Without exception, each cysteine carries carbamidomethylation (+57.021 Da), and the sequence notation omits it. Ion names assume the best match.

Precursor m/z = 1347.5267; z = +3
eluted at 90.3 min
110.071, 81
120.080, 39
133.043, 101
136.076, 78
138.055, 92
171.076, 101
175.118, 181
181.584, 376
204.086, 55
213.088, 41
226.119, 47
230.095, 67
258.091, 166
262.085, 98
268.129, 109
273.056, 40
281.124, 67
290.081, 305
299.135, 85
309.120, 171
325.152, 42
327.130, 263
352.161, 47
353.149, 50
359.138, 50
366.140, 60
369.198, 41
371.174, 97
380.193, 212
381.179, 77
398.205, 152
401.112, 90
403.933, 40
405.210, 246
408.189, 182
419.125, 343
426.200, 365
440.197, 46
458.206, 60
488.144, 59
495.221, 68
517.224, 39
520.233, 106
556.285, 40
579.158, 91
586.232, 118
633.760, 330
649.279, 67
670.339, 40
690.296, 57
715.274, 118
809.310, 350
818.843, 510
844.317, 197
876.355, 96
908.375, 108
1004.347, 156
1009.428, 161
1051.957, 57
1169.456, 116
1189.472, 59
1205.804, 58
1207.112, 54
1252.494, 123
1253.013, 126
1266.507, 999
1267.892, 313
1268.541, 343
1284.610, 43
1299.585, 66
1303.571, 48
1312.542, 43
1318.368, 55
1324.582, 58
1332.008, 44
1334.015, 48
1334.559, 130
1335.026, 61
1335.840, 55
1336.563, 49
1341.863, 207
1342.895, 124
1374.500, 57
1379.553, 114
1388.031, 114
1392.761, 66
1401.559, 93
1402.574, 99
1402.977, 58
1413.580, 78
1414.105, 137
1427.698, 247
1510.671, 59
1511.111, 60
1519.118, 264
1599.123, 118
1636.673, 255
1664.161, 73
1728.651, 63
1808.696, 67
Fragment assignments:
y1 +R	175.118
y3 +TE	405.210
y4 +D	520.233
y5 +E	649.279
y6 +C	809.310
y7 +V	908.375
y8 +T	1009.428
y9 +C	1169.456
y10 +P	1266.507
y10^2+	633.760
y11^2+ +L	690.296
y13 +PC	1636.673
y13^2+	818.843
y14^2+ +D	876.355
y21^2+	1252.494
y26^2+	1519.118
y27^2+ +C	1599.123
b3 +(pyro)-QNT	327.130
b4 +V	426.200
b5 +C	586.232
b6 +E	715.274
b7 +E	844.317
b8 +C	1004.347
b12	1374.500
b24^2+	1388.031
b3-H2O	309.120
b4-H2O	408.189
a3	299.135
a4	398.205
prec-NH3^3+	1341.863
int. PD	213.088
int. CP-CO	230.095
int. CP	258.091
int. CT	262.085
int. CE	290.081
int. HVD	352.161
int. PCT	359.138
int. PCL	371.174
int. CEE-H2O	401.112
int. CEE	419.125
int. PCTV	458.206
int. CEEC	579.158
immonium H	110.071
immonium C(cam)	133.043
immonium Y	136.076
Proposed peptide: (pyro)-QNTVCEECPDGTYSDEANHVDPCLPCTVCEDTER [0.99]
PTMs: cyclisation to pyroglutamate on the N-terminus
Elemental formula: C160H242N46O67S5
Calculated monoisotopic mass: 4039.5547 Da
Explained intensity: 63%
Bond coverage: 20 of 33
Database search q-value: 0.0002
From protein: Tumor necrosis factor receptor superfamily member 16 (NGFR, P08138)
Species: Homo sapiens
Precursor neutral mass: 4039.558 Da

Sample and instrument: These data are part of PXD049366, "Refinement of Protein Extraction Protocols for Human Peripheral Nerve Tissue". Biological source: Homo sapiens. Sample details: material: sural nerve tissue, fresh frozen; extract: 8 M urea, Bioruptor sonication. Peptides were generated by digestion with trypsin. Mass spectrometer Orbitrap Eclipse, fragmentation HCD.